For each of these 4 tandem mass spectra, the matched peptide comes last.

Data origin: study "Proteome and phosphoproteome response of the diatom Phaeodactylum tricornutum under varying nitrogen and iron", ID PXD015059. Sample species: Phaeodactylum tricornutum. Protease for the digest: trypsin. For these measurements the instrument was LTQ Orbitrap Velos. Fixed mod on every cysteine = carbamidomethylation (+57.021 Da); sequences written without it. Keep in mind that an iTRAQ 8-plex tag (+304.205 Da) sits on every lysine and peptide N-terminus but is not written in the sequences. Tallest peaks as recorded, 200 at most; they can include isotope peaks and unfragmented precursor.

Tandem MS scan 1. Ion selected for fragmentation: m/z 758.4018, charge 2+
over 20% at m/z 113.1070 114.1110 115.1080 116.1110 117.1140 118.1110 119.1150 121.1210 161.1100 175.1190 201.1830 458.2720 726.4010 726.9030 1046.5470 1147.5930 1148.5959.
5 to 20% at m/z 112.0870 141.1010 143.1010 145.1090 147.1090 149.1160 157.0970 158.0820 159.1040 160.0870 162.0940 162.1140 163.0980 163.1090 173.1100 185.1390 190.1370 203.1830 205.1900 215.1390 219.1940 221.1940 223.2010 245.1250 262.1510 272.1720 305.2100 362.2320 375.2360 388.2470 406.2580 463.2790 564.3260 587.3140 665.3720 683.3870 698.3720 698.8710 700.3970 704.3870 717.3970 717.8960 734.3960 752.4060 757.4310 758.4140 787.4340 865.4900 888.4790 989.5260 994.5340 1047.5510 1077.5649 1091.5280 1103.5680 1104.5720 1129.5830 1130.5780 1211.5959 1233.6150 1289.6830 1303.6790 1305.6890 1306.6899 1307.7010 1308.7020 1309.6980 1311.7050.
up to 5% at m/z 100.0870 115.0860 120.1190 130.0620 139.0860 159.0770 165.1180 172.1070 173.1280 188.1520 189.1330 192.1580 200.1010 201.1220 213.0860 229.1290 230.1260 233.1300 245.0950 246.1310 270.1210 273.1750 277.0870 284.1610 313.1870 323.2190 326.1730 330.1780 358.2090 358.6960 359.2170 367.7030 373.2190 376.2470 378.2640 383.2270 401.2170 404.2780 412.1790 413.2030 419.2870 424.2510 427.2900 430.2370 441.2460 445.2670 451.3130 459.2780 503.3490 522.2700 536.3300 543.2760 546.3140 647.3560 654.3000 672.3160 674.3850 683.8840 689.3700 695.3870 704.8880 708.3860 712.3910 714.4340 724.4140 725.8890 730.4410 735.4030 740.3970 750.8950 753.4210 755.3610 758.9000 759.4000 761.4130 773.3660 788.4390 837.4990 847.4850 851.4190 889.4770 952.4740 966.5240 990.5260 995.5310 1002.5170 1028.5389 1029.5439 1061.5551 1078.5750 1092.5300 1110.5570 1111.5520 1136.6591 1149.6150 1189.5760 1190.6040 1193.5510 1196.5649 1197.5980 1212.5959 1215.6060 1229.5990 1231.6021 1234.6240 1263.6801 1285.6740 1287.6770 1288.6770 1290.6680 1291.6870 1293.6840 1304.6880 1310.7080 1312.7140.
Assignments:
112.0870,imm(R-NH3)
113.1070,tag reporter
114.1110,tag reporter
115.1080,tag reporter
116.1110,tag reporter
117.1140,tag reporter
118.1110,tag reporter
119.1150,tag reporter
120.1190,tag reporter
121.1210,tag reporter
175.1190,y1
245.1250,y2-NH3
246.1310,y2-NH3 13C
262.1510,y2
305.2100,cleaved tag
358.2090,y3-NH3
375.2360,y3
378.2640,a1
406.2580,b1
445.2670,b2-H2O
458.2720,y4-CH4SO
459.2780,y4-CH4SO 13C
463.2790,b2
522.2700,y4
536.3300,a3
546.3140,b3-H2O
564.3260,b3
587.3140,y5-CH4SO
647.3560,b4-H2O
665.3720,b4
700.3970,y6-CH4SO
724.4140,a5
726.4010,precursor-CH4SO²⁺
726.9030,precursor-CH4SO²⁺ 13C
734.3960,b5-H2O
735.4030,b5-H2O 13C
752.4060,b5
837.4990,a6
847.4850,b6-H2O
851.4190,y7
865.4900,b6
888.4790,y8-CH4SO
889.4770,y8-CH4SO 13C
952.4740,y8
989.5260,y9-CH4SO
990.5260,y9-CH4SO 13C
994.5340,b7
995.5310,b7 13C
1046.5470,y10-CH4SO
1047.5510,y10-CH4SO 13C
1077.5649,b8-CH4SO
1078.5750,b8-CH4SO 13C
1110.5570,y10
1111.5520,y10 13C
Candidate: TGTTSIEM(+15.99)ISR
Confidence in the match: confident

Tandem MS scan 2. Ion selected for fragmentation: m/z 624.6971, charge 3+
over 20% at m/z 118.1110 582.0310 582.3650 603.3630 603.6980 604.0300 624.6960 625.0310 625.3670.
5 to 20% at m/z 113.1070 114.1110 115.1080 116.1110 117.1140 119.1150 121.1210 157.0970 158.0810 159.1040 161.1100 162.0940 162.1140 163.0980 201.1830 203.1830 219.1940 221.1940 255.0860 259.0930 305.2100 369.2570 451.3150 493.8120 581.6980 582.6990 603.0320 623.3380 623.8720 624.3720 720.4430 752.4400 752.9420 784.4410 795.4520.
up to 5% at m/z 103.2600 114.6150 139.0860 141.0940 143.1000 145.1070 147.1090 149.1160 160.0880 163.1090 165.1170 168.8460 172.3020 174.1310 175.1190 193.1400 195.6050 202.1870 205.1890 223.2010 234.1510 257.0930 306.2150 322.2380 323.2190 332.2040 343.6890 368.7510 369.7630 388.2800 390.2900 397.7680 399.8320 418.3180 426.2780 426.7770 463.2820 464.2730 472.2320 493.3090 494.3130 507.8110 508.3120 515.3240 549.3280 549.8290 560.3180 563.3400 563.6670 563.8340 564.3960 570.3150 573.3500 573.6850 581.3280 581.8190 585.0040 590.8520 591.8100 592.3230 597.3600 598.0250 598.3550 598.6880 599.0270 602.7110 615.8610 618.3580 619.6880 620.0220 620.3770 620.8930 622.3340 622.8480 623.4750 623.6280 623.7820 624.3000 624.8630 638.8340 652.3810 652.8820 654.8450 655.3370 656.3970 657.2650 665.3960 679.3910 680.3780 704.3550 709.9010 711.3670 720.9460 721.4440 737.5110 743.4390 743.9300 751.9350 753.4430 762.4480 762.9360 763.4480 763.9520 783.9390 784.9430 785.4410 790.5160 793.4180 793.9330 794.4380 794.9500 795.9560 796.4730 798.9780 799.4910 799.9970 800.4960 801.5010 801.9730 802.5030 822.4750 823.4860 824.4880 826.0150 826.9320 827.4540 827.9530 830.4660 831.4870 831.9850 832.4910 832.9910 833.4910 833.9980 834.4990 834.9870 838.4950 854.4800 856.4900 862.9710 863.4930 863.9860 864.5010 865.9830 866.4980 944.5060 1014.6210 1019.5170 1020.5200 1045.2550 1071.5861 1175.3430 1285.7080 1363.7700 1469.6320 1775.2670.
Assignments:
113.1070,tag reporter
114.1110,tag reporter
115.1080,tag reporter
116.1110,tag reporter
117.1140,tag reporter
118.1110,tag reporter
119.1150,tag reporter
121.1210,tag reporter
305.2100,cleaved tag
306.2150,cleaved tag 13C
369.2570,b1²⁺
397.7680,b2²⁺
426.2780,b3²⁺
426.7770,b3²⁺ 13C
451.3150,y1
507.8110,b4²⁺
508.3120,b4²⁺ 13C
564.3960,y2
581.3280,b5²⁺
603.3630,precursor-CH4SO³⁺
603.6980,precursor-CH4SO³⁺ 13C
604.0300,precursor-CH4SO³⁺ 13C2
624.6960,precursor³⁺
625.0310,precursor³⁺ 13C
625.3670,precursor³⁺ 13C2
654.8450,b6²⁺
737.5110,b1
1014.6210,b4
Candidate: KGGYM(+15.99)M(+15.99)IK
Confidence in the match: fairly confident

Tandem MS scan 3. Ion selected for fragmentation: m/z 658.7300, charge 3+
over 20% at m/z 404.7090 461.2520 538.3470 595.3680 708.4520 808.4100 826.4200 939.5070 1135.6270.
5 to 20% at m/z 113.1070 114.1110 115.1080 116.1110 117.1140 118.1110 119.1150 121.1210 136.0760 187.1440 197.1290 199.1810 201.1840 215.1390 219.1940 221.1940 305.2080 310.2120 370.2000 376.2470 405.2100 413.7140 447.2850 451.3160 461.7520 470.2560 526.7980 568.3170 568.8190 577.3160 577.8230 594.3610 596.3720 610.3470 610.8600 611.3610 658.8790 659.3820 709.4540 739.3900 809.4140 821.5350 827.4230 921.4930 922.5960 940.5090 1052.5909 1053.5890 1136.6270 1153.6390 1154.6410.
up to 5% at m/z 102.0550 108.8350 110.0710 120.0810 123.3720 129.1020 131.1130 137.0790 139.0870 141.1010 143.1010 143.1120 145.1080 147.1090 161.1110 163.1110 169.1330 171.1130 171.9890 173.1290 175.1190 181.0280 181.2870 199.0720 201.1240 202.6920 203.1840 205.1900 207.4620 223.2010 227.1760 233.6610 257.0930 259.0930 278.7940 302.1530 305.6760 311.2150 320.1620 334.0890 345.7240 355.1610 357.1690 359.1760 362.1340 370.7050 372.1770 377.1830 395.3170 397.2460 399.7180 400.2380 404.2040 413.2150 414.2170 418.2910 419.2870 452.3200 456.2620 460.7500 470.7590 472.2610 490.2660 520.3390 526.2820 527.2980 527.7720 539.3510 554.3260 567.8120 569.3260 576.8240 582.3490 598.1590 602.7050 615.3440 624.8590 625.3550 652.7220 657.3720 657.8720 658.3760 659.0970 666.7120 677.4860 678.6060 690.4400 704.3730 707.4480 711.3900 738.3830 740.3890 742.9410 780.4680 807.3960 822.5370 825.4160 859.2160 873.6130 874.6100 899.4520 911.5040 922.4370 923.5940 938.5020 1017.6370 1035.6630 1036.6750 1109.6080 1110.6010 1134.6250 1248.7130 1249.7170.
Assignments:
102.0550,imm(E)
113.1070,tag reporter
114.1110,tag reporter
115.1080,tag reporter
116.1110,tag reporter
117.1140,tag reporter
118.1110,tag reporter
119.1150,tag reporter
121.1210,tag reporter
136.0760,imm(Y)
137.0790,imm(Y) 13C
171.1130,internal IG
173.1290,internal SI-CO
187.1440,internal LT-CO
197.1290,internal LT-H2O
199.1810,internal IL-CO
201.1240,internal SI
215.1390,internal LT
227.1760,internal IL
345.7240,y4-H2O²⁺
376.2470,b1
419.2870,a2
447.2850,b2
451.3160,y1
452.3200,y1 13C
520.3390,y2-H2O
538.3470,y2
539.3510,y2 13C
582.3490,a3
595.3680,y3
596.3720,y3 13C
610.3470,b3
652.7220,precursor-H2O³⁺
690.4400,y4-H2O
708.4520,y4
709.4540,y4 13C
711.3900,a4
739.3900,b4
740.3890,b4 13C
808.4100,b5-H2O
809.4140,b5-H2O 13C
821.5350,y5
822.5370,y5 13C
826.4200,b5
827.4230,b5 13C
911.5040,a6
921.4930,b6-H2O
939.5070,b6
940.5090,b6 13C
1035.6630,y7
1036.6750,y7 13C
1052.5909,b7
1053.5890,b7 13C
1135.6270,b8-H2O
1136.6270,b8-H2O 13C
1153.6390,b8
1154.6410,b8 13C
1248.7130,b9-H2O
1249.7170,b9-H2O 13C
Candidate: AAYESILTIIGSK
Confidence in the match: confident

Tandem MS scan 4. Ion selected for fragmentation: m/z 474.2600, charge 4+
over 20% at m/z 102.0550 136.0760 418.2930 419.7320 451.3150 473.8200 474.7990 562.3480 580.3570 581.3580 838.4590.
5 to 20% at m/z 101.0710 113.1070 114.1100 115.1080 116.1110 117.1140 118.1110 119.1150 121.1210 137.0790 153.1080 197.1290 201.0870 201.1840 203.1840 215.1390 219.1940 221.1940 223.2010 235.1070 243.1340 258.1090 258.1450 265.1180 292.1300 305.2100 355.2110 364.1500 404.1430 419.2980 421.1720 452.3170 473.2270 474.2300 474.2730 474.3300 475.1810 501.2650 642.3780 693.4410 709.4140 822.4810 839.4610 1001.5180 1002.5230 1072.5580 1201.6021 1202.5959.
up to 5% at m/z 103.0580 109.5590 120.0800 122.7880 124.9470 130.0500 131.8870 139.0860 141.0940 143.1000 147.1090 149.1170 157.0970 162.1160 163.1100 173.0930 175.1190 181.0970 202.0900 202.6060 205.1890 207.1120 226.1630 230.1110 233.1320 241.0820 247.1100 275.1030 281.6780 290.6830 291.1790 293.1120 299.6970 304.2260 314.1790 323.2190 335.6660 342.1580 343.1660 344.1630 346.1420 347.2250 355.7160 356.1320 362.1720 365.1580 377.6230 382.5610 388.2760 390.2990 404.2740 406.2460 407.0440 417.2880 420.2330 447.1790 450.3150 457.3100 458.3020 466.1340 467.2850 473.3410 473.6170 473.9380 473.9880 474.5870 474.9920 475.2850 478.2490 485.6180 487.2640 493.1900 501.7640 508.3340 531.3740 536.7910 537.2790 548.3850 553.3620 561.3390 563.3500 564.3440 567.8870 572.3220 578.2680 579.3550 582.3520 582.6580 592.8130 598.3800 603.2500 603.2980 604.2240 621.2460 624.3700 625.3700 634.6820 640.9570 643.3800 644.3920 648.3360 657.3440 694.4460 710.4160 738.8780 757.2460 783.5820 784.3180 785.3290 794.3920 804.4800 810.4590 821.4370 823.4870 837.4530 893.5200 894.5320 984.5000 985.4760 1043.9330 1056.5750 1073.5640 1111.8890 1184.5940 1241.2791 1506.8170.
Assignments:
101.0710,imm(Q)
102.0550,imm(E)
103.0580,imm(E) 13C
113.1070,tag reporter
114.1100,tag reporter
115.1080,tag reporter
116.1110,tag reporter
117.1140,tag reporter
118.1110,tag reporter
119.1150,tag reporter
121.1210,tag reporter
136.0760,imm(Y)
137.0790,imm(Y) 13C
173.0930,internal AE-CO
201.0870,internal AE
202.0900,internal AE 13C
207.1120,internal YA-CO
215.1390,internal EI-CO
226.1630,y1²⁺
230.1110,internal QE-CO
235.1070,internal YA
243.1340,internal EI
258.1090,internal QE
265.1180,internal EY-CO
275.1030,internal EY-H2O
281.6780,y2-H2O²⁺
290.6830,y2²⁺
292.1300,internal YQ
293.1120,internal EY
305.2100,cleaved tag
347.2250,y3²⁺
364.1500,internal EYA
390.2990,a1
418.2930,b1
419.2980,b1 13C
421.1720,internal YQE
451.3150,y1
452.3170,y1 13C
493.1900,internal EYAE
553.3620,a2
562.3480,y2-H2O
563.3500,y2-H2O 13C
580.3570,y2
581.3580,y2 13C
648.3360,y8-H2O²⁺
657.3440,y8²⁺
693.4410,y3
694.4460,y3 13C
709.4140,b3
710.4160,b3 13C
738.8780,y9²⁺
804.4800,y4-H2O
810.4590,a4
821.4370,b4-NH3
822.4810,y4
823.4870,y4 13C
838.4590,b4
839.4610,b4 13C
893.5200,y5
984.5000,b5-NH3
1001.5180,b5
1002.5230,b5 13C
1056.5750,y6
1072.5580,b6
1073.5640,b6 13C
1201.6021,b7
1202.5959,b7 13C
Candidate: LYQEYAEIEK
Confidence in the match: fairly confident